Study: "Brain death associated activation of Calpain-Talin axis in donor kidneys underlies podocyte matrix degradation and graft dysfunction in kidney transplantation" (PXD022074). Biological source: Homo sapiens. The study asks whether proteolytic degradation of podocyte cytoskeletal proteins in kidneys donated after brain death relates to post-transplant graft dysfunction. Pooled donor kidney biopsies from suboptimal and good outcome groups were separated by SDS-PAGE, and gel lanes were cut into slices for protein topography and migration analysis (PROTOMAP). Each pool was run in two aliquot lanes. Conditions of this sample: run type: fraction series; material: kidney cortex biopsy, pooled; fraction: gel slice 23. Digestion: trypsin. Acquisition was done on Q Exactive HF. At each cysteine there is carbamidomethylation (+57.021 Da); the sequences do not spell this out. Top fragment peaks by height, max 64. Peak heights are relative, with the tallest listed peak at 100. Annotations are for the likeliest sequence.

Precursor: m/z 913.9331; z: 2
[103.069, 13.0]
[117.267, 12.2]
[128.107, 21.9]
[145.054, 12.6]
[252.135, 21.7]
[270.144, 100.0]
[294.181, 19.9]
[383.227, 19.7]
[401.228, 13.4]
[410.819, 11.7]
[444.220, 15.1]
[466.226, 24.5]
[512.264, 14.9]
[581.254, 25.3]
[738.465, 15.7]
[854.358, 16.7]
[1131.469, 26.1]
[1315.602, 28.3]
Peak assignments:
a1	128.11
b2-H2O	252.14
b2	270.14
y2	294.18
b3	383.23
y4	466.23
b4	512.26
y5	581.25
y8	854.36
y10	1131.47
y12	1315.60
Putative peptide: (ac)-LNLEAINYMAADGDFK
Certainty: 0.85
Cleavages seen: 8 of 15
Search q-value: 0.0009
Source protein: Galectin-1 (LGALS1, P09382)
Observed mass: 1825.852 Da
Order taken from the database: L1-N2, A5-I6, N7-Y8, M9-A11, G13-D14, F15-K16